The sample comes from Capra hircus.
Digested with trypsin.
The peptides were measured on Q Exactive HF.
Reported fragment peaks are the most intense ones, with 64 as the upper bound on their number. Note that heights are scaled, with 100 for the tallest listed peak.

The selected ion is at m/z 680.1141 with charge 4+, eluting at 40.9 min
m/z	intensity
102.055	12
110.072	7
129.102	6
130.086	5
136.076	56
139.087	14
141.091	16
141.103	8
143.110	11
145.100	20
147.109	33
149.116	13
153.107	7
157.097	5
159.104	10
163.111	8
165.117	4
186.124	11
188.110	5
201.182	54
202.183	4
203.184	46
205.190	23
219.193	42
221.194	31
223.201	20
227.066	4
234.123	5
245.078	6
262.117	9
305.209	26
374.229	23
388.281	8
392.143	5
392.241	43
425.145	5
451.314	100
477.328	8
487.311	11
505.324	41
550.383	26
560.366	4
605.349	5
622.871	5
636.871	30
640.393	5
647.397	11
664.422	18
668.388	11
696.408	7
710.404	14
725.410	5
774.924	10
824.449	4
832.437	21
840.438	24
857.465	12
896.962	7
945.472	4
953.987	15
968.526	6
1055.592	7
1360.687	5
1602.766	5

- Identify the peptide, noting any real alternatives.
  [iTRAQ8plex]-SIYGDK[iTRAQ8plex]FEDENFNVK[iTRAQ8plex] 99%

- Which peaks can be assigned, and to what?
  102.06 immonium E
136.08 immonium Y
227.07 internal ED-H2O
234.12 internal NF-CO
245.08 internal ED
262.12 internal NF
305.21 whole tag
392.14 internal FED
392.24 b1
451.31 y1
477.33 a2
487.31 b2-H2O
505.32 b2
550.38 y2
605.35 internal GDK[iTRAQ8plex]
636.87 b6²⁺
640.39 a3
647.40 y3-NH3
664.42 y3
668.39 b3
710.40 b7²⁺
725.41 b4
774.92 b8²⁺
832.44 b9²⁺
840.44 b5
896.96 b10²⁺
945.47 b11-NH3²⁺
953.99 b11²⁺

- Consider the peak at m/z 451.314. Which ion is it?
  You are looking at y1 at m/z 451.314, which corresponds to the last residue (K), charge 1+.